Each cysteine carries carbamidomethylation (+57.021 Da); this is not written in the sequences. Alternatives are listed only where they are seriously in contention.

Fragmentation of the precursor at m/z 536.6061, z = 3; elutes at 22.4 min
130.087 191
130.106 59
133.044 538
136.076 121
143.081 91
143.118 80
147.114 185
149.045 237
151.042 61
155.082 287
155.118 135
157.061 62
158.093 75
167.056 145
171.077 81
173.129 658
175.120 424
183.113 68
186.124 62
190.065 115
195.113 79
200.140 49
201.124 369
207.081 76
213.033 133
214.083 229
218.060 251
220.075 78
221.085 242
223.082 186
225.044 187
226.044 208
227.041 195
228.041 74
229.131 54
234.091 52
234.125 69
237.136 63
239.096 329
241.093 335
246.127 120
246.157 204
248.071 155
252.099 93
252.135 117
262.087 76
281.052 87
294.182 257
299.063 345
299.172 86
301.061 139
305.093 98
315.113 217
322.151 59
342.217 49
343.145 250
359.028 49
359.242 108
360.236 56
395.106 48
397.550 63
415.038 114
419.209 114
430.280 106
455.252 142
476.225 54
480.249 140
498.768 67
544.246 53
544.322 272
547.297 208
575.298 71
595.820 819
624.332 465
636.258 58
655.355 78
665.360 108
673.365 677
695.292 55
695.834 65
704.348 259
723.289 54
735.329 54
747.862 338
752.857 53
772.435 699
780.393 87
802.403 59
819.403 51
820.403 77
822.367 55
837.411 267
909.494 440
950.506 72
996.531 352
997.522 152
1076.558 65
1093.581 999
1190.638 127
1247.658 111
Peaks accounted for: 175.120 y1, 246.157 y2, 359.242 y3, 430.280 y4, 544.322 y5, 673.365 y6, 772.435 y7, 909.494 y8, 455.252 y8++, 996.531 y9, 498.768 y9++, 1093.581 y10, 547.297 y10++, 1190.638 y11, 595.820 y11++, 1247.658 y12, 624.332 y12++, 704.348 y13++, 747.862 y14++, 201.124 b2, 158.093 y1-NH3, 229.131 y2-NH3, 342.217 y3-NH3, 655.355 y6-H2O, 1076.558 y10-NH3, 695.834 y13-NH3++, 183.113 b2-H2O, 343.145 b3-H2O, 173.129 a2, 155.082 GP internal, 190.065 CG-CO internal, 195.113 PP internal, 218.060 CG internal, 220.075 SC-CO internal, 237.136 HV internal, 248.071 SC internal, 252.135 GPP internal, 299.172 NAI internal, 305.093 SCG internal, 315.113 CGP internal, 322.151 PSH internal, 419.209 PPSH internal, 133.044 immonium C(cam)
Top hit: ISCGPPSHVENAIAR - near certain, 99%
Modified residues: only the fixed ones
Theoretical neutral mass: 1606.7886 Da
Share of listed intensity explained: 61%
Cleavages seen: 14 of 14
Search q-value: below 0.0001
Organism: Mus musculus
Measured neutral mass: 1606.796 Da
Order not fixed by the main ion series: none

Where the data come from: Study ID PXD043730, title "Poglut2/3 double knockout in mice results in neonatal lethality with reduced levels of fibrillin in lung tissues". The sample is from Mus musculus. For digestion, trypsin was used. Instrument: Q Exactive (fragmentation by HCD).